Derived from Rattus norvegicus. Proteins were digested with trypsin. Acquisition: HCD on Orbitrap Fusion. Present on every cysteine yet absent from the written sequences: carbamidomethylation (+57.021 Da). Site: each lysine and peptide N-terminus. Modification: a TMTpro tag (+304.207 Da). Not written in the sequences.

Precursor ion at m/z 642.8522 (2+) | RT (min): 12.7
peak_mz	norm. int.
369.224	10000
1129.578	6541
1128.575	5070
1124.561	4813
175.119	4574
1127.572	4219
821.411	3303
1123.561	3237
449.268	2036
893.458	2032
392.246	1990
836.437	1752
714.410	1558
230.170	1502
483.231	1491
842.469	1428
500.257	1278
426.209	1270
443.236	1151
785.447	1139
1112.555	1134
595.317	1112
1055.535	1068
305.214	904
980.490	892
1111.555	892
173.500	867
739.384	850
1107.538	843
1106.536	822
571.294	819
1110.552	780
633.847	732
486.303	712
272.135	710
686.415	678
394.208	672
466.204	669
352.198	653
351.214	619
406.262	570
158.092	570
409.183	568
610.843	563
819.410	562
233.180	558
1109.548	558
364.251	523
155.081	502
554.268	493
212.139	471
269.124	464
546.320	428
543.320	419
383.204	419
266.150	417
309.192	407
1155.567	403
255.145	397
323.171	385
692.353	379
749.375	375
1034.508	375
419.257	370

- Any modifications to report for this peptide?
  No modification to report.

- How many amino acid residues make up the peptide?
  11 residues.

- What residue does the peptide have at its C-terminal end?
  Arginine, R.

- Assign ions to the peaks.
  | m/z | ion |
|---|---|
| 175.119 | y1 |
| 449.268 | b2 |
| 893.458 | y10 |
| 392.246 | b1 |
| 836.437 | y9 |
| 714.410 | b5 |
| 483.231 | y5-NH3 |
| 842.469 | b7 |
| 500.257 | y5 |
| 426.209 | y4-NH3 |
| 443.236 | y4 |
| 785.447 | b6 |
| 305.214 | whole tag |
| 739.384 | y8 |
| 571.294 | y6 |
| 633.847 | prec-H2O++ |
| 272.135 | y2-NH3 |
| 686.415 | a5 |
| 394.208 | PPAAG internal |
| 158.092 | y1-NH3 |
| 819.410 | y9-NH3 |
| 364.251 | a1 |
| 554.268 | y6-NH3 |
| 269.124 | PGN internal |
| 546.320 | b3 |
| 266.150 | PPA internal |
| 323.171 | GPPA internal |

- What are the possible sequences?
  SGPPAAGPGNR (near certain)